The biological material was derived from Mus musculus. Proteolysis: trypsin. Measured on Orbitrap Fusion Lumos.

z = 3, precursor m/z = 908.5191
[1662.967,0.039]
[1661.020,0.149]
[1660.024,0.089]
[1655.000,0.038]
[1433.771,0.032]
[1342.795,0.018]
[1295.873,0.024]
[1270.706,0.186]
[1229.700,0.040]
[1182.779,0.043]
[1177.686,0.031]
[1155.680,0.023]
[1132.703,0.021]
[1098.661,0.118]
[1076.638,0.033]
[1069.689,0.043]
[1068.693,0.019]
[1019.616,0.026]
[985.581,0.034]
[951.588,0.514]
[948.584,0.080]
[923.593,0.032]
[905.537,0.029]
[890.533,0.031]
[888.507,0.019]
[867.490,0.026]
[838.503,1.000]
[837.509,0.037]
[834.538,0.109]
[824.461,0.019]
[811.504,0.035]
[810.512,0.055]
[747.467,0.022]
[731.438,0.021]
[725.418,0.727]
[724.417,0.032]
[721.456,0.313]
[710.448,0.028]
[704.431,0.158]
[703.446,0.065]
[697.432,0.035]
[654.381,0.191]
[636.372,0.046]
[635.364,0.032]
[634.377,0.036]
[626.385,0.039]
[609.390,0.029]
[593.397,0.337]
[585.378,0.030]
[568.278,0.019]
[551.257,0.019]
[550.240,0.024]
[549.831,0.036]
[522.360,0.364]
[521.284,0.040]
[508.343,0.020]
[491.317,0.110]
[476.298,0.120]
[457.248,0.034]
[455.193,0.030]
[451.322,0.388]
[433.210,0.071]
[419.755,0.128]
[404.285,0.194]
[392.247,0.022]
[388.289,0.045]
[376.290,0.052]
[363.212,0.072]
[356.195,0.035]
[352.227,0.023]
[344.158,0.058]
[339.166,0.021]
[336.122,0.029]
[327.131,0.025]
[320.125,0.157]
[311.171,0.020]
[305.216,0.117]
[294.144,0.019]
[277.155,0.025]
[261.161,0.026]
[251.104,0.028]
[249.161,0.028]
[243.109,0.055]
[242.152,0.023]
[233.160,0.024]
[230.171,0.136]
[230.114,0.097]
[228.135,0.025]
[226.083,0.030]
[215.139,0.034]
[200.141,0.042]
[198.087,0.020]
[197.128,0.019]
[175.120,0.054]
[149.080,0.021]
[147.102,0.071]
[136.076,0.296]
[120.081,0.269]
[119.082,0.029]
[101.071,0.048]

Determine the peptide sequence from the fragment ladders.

Charge 3+ and m/z 908.5191 put the neutral mass of the precursor at 2722.535 Da.

Stepping through the y ions from the C-terminus, beginning from water plus a proton (19.018):
y1 451.322: +432.304 = K(+304.21)
y2 522.360: +71.038 = A
y3 593.397: +71.037 = A
y4 721.456: +128.059 = Q
y5 834.538: +113.082 = L/I
y6 948.584: +114.046 = N
y7 1076.638: +128.054 = Q
y8 1177.686: +101.048 = T
From: last y ion; to: whole peptide (MH+); difference: 1545.86 = an open gap

b ladder (N-terminus first), start = proton (1.007):
b1 404.285: +403.278 = V with the terminal +304.21
b2 491.317: +87.032 = S
b3 654.381: +163.064 = Y
b4 725.418: +71.037 = A
b5 838.503: +113.085 = L/I
b6 951.588: +113.085 = L/I
b7 1098.661: +147.073 = F
b8 1155.680: +57.019 = G
b9 1270.706: +115.026 = D
b10 1433.771: +163.065 = Y

The complement of y 1177.686 lies 113.09 from b 1433.771: L/I

The assignment is [+304.2071]-VSYALLFGDYLTQNIQAAK[+304.2071], and calculation gives its mass as 2722.519 Da. Note that the steps do not separate L from I.

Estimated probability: 99%
Matched peaks:
m/z 451.322: y1
m/z 522.360: y2
m/z 593.397: y3
m/z 721.456: y4
m/z 834.538: y5
m/z 948.584: y6
m/z 1076.638: y7
m/z 1177.686: y8
m/z 404.285: b1
m/z 491.317: b2
m/z 654.381: b3
m/z 725.418: b4
m/z 838.503: b5
m/z 951.588: b6
m/z 1098.661: b7
m/z 1155.680: b8
m/z 1270.706: b9
m/z 1433.771: b10
m/z 703.446: y4-H2O
m/z 704.431: y4-NH3
m/z 636.372: b3-H2O
m/z 376.290: a1
m/z 626.385: a3
m/z 810.512: a5
m/z 923.593: a6
m/z 197.128: LT-H2O internal
m/z 200.141: NI-CO internal
m/z 215.139: LT internal
m/z 228.135: NI internal
m/z 230.114: TQ internal
m/z 242.152: IQ internal
m/z 243.109: QN internal
m/z 249.161: YL-CO internal
m/z 251.104: SY internal
m/z 261.161: LF internal
m/z 277.155: YL internal
m/z 320.125: FGD internal
m/z 336.122: GDY internal
m/z 344.158: TQN internal
m/z 356.195: QNI internal
m/z 433.210: LFGD internal
m/z 101.071: Imm-Q
m/z 120.081: Imm-F
m/z 136.076: Imm-Y
m/z 305.216: cleaved tag